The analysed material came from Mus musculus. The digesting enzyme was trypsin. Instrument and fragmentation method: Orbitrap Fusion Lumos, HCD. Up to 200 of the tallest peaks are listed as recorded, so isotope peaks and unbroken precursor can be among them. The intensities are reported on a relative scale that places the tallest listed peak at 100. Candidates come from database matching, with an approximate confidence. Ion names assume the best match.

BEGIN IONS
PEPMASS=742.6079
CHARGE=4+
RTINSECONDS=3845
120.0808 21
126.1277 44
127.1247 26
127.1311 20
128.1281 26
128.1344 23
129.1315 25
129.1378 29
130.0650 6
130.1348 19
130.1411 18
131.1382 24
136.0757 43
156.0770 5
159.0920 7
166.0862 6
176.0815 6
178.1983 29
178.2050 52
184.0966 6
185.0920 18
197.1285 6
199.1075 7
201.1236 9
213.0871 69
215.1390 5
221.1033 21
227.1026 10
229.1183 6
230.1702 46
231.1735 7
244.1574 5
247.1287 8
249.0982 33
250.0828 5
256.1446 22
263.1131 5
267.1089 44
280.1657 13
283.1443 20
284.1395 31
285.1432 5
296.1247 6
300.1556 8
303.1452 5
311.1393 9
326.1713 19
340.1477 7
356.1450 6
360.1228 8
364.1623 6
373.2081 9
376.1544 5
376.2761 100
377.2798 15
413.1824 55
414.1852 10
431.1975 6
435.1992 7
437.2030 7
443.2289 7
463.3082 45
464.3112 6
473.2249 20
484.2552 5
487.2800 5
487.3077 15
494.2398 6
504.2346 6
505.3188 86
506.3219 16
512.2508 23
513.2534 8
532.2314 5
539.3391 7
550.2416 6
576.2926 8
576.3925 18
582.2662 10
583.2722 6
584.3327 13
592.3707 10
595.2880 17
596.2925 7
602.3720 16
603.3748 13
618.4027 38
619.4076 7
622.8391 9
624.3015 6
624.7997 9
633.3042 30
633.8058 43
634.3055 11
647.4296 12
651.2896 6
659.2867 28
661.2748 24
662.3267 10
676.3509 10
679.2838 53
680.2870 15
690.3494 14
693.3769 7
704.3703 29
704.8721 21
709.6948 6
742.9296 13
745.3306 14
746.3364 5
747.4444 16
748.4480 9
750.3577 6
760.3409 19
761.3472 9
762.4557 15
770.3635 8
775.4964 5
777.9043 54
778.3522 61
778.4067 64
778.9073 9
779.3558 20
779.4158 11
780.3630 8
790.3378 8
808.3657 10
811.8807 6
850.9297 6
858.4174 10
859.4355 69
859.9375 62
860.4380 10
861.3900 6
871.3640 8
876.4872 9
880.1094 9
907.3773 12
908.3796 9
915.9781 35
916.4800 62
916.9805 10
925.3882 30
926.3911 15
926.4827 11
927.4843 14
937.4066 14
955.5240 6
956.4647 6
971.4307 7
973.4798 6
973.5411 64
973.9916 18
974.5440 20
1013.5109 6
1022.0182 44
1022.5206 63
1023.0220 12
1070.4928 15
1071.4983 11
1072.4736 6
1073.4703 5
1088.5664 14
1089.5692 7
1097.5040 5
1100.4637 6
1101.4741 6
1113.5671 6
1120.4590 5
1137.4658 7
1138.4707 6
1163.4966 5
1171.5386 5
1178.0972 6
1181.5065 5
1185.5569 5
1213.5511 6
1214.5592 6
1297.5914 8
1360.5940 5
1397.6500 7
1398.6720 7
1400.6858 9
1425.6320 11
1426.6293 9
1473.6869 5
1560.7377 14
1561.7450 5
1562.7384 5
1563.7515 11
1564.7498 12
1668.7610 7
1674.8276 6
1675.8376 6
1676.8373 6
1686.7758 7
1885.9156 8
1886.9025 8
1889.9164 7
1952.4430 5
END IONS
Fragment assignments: 376.28 = y1, 505.32 = y2, 618.40 = y3, 747.44 = y4, 876.49 = y5, 973.54 = y6, 1088.57 = y7, 622.84 = y8^2, 704.37 = y9^2, 777.90 = y10^2, 859.44 = y11^2, 915.98 = y12^2, 1022.02 = y14^2, 267.11 = b2, 364.16 = b3, 550.24 = b4, 679.28 = b5, 340.15 = b5^2, 778.35 = b6, 925.39 = b7, 1137.47 = b9, 487.31 = y2-H2O, 244.16 = y2-H2O^2, 955.52 = y6-H2O, 850.93 = y11-NH3^2, 1013.51 = y14-NH3^2, 249.10 = b2-H2O, 532.23 = b4-H2O, 661.27 = b5-H2O, 760.34 = b6-H2O, 861.39 = b7-CH4SO, 907.38 = b7-H2O, 1073.47 = b9-CH4SO, 651.29 = a5, 750.36 = a6, 185.09 = int(PD-CO), 199.11 = int(PE-CO), 201.12 = int(EV-CO), 213.09 = int(PD), 227.10 = int(PE), 229.12 = int(EV), 256.14 = int(PW-CO), 283.14 = int(YF-CO), 284.14 = int(PW), 311.14 = int(YF), 326.17 = int(PDL), 356.15 = int(PEE), 360.12 = int(M(+15.99)PD), 376.15 = int(EVM(+15.99)), 413.18 = int(PWE), 435.20 = int(YRD), 512.25 = int(PWEV), 582.27 = int(FYRD), 659.29 = int(PWEVM(+15.99)), 120.08 = imm F, 136.08 = imm Y, 159.09 = imm W, 230.17 = whole tag, 126.13 = reporter, 127.12 = reporter, 127.13 = reporter, 128.13 = reporter, 128.13 = reporter, 129.13 = reporter, 129.14 = reporter, 130.13 = reporter, 130.14 = reporter, 131.14 = reporter, 231.17 = whole tag iso1, 285.14 = int(PW) iso1, 377.28 = y1 iso1, 414.19 = int(PWE) iso1, 506.32 = y2 iso1, 513.25 = int(PWEV) iso1, 583.27 = int(FYRD) iso1, 619.41 = y3 iso1, 680.29 = b5 iso1, 704.87 = y9^2 iso1, 748.45 = y4 iso1, 761.35 = b6-H2O iso1, 778.41 = y10^2 iso1, 778.91 = y10^2 iso2, 779.36 = b6 iso1, 779.42 = y10^2 iso3, 780.36 = b6 iso2, 859.94 = y11^2 iso1, 860.44 = y11^2 iso2, 908.38 = b7-H2O iso1, 916.48 = y12^2 iso1, 916.98 = y12^2 iso2, 926.39 = b7 iso1, 974.54 = y6 iso1, 1022.52 = y14^2 iso1, 1023.02 = y14^2 iso2, 1089.57 = y7 iso1, 1138.47 = b9 iso1
Best candidate: EHPWEVM(+15.99)PDLYFYRDPEEIEK(+229.16)
Assignment confidence: 99%
Calculated monoisotopic mass: 2966.4000 Da | Source protein: Small ribosomal subunit protein uS2 (Rpsa, P14206) | Position in protein: 192-212 | Species: Mus musculus | Measured neutral mass: 2966.402 Da | Residues whose order the peaks leave open: E1-H2, P8-D9